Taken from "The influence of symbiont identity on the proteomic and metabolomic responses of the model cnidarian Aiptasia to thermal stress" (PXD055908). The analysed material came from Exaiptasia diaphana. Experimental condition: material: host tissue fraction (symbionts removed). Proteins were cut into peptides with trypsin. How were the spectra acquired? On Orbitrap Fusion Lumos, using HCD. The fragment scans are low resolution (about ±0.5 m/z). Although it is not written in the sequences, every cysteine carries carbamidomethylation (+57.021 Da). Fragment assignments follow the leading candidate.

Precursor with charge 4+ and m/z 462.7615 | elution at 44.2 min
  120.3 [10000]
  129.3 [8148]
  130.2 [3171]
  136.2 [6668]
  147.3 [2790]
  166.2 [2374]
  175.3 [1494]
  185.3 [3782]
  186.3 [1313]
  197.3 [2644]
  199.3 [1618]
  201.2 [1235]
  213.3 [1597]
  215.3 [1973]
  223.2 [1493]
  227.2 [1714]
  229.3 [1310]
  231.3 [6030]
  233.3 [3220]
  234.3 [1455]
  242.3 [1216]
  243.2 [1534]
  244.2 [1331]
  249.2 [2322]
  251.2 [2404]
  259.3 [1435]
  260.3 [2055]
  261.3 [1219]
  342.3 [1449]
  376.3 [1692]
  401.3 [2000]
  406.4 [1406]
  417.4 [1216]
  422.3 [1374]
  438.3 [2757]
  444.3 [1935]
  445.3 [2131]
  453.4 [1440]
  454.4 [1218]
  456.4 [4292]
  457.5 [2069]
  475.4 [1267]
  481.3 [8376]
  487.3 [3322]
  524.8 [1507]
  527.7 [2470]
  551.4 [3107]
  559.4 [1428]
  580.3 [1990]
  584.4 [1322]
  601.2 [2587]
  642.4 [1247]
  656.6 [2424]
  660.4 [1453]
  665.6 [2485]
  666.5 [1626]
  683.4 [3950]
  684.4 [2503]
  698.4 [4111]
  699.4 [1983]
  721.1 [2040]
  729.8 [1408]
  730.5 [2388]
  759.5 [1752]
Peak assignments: imm. F at 120.3 | y(1) at 147.3 | a(2) at 249.2 | y(2) at 260.3 | y(4) at 456.4 | y(13)(3+) at 487.3 | y(10)(2+) at 527.7 | y(5) at 584.4 | y(11)(2+) at 601.2 | y(12)(2+) at 665.6 | y(13)(2+) at 729.8
Potential peptides:
1) EFIEEFKGGNLKPVIK (confidence 99%)
PTMs: none
Elemental formula: C87H138N20O24
Monoisotopic mass: 1847.0193 Da
Intensity explained: 22%
Taxon: Exaiptasia diaphana
Observed mass: 1847.017 Da
Order not fixed by the main ion series: E1-I3, K7-L11, P13-V14